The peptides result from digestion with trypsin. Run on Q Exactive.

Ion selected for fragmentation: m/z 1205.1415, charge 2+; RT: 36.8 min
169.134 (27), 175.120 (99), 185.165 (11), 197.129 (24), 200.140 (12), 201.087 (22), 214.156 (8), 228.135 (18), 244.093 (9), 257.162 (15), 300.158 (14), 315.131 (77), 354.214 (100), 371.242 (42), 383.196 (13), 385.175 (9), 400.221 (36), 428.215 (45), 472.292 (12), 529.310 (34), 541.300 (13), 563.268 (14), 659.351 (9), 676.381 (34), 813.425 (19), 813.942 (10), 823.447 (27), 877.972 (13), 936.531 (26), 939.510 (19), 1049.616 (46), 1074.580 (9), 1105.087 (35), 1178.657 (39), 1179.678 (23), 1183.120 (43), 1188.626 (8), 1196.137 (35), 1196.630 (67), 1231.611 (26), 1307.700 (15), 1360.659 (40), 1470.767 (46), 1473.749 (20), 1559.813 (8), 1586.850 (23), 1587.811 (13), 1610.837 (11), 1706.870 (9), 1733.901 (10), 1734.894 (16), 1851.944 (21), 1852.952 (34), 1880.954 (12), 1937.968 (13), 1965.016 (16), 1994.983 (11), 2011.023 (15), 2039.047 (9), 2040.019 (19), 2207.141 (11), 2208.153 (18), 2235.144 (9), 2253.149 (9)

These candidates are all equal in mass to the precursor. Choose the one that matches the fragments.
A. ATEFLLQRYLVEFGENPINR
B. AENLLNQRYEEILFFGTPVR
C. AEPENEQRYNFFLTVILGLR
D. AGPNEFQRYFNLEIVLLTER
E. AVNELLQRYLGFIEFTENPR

B, namely AENLLNQRYEEILFFGTPVR.

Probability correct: 99%
Ions assigned: 175.12 y_1 | 371.24 y_3 | 472.29 y_4 | 529.31 y_5 | 676.38 y_6 | 823.45 y_7 | 936.53 y_8 | 1049.62 y_9 | 1178.66 y_10 | 1307.70 y_11 | 1470.77 y_12 | 813.94 y_13(2+) | 877.97 y_14(2+) | 1105.09 y_18(2+) | 201.09 b_2 | 315.13 b_3 | 428.22 b_4 | 541.30 b_5 | 939.51 b_8 | 1231.61 b_10 | 1360.66 b_11 | 1473.75 b_12 | 1733.90 b_14 | 1880.95 b_15 | 1937.97 b_16 | 2039.05 b_17 | 2235.14 b_19 | 257.16 y_2-17 | 354.21 y_3-17 | 659.35 y_6-17 | 1851.94 y_15-17 | 1965.02 y_16-17 | 400.22 a_4 | 2011.02 a_17 | 1196.14 precursor-18(2+) | 1196.63 precursor-17(2+) | 169.13 internal PV-28 | 197.13 internal PV | 200.14 internal NL-28 | 228.14 internal NL | 244.09 internal EN | 1734.89 b_14+i | 1852.95 y_15-17+i